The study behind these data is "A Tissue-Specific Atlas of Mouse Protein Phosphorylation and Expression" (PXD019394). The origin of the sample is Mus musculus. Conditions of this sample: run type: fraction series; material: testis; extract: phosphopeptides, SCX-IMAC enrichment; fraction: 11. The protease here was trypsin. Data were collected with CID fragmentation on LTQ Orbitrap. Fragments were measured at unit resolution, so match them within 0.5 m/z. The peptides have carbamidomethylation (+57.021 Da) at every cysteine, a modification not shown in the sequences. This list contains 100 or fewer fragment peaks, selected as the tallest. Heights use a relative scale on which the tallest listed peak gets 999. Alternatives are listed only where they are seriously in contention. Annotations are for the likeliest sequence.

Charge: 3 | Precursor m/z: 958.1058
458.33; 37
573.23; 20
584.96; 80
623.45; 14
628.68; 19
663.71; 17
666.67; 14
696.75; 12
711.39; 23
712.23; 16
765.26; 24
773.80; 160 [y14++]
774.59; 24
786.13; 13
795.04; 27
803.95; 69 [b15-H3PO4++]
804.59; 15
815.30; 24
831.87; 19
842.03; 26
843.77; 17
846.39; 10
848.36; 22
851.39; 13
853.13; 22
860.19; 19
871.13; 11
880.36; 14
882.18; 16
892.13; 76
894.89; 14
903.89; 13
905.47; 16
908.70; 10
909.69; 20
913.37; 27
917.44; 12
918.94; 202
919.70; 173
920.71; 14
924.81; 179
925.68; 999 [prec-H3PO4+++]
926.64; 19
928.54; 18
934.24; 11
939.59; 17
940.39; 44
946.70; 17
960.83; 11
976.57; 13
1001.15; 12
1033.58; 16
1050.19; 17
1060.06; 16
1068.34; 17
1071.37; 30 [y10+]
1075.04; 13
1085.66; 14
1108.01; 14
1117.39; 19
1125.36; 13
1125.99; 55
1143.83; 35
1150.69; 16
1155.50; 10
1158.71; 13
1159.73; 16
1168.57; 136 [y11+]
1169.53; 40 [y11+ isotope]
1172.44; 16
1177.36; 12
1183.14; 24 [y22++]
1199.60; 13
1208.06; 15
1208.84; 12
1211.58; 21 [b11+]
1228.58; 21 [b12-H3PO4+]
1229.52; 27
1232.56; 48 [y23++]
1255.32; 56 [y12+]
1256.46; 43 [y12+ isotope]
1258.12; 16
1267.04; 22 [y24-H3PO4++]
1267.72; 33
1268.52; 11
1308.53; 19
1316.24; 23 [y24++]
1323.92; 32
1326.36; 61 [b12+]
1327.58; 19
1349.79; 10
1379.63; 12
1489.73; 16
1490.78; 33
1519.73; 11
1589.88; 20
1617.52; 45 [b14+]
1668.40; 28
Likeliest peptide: KLS[Phospho]VDNNTSATDYKSPPAENSDSPVR (confidence 99%)
Modified residues: phosphorylation on S3 | Calculated monoisotopic mass: 2871.2924 Da | Precursor error: +1.1 ppm | Explained intensity: 46% | Cleavages seen: 8 of 25 | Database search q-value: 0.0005 | Observed mass: 2871.296 Da | Order not fixed by the main ion series: K1-L2, D5-T11, Y13-K14, P17-R26